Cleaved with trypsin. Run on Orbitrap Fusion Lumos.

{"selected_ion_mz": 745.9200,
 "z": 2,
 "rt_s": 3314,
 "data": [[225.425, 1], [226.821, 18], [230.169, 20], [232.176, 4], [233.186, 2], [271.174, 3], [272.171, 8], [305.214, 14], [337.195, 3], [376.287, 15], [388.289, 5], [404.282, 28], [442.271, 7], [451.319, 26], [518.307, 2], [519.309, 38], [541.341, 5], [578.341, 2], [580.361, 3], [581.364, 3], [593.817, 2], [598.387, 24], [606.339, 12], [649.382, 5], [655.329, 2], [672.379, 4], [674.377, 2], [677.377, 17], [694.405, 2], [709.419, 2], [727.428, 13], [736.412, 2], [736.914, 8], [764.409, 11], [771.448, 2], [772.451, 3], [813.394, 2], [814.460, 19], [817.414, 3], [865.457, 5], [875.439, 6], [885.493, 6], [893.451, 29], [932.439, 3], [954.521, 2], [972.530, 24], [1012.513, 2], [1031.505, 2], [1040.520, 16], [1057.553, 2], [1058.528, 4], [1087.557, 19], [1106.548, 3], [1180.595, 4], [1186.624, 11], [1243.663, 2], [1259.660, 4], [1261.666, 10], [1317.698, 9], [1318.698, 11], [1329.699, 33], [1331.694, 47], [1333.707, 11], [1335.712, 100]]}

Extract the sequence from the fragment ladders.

Precursor m/z 745.9200 at 2+ works out to 1489.825 Da neutral mass.

y series, C-terminal residue first, counted from water plus a proton (19.018):
y1 451.319: +432.301 = K(+304.21)
y2 598.387: +147.068 = F
y3 727.428: +129.041 = E
y4 814.460: +87.032 = S
y5 885.493: +71.033 = A
y6 972.530: +87.037 = S
y7 1087.557: +115.027 = D
Whole peptide (MH+) minus the last y ion: 403.28 = V with the terminal +304.21

b ladder, starting at 1.007 for a proton, read from the N-terminus:
b1 404.282: +403.275 = V with the terminal +304.21
b2 519.309: +115.027 = D
b3 606.339: +87.030 = S
b4 677.377: +71.038 = A
b5 764.409: +87.032 = S
b6 893.451: +129.042 = E
b7 1040.520: +147.069 = F
From the last b ion to the whole peptide (MH+, less water): 432.30 = K(+304.21)

Sequence matched: [TMTpro]-VDSASEFK[TMTpro] (theoretical mass 1489.827 Da).

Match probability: 0.99
Interpreted peaks:
519.309 → b(2)
893.451 → b(6)
404.282 → b(1)
451.319 → y(1)
598.387 → y(2)
972.530 → y(6)
814.460 → y(4)
1087.557 → y(7)
677.377 → b(4)
1040.520 → b(7)
376.287 → a(1)
305.214 → tag ion
727.428 → y(3)
606.339 → b(3)
764.409 → b(5)
736.914 → precursor-H2O²⁺
885.493 → y(5)
875.439 → b(6)-H2O
865.457 → a(6)
649.382 → a(4)
581.364 → y(2)-NH3
709.419 → y(3)-H2O
578.341 → a(3)
736.412 → a(5)
954.521 → y(6)-H2O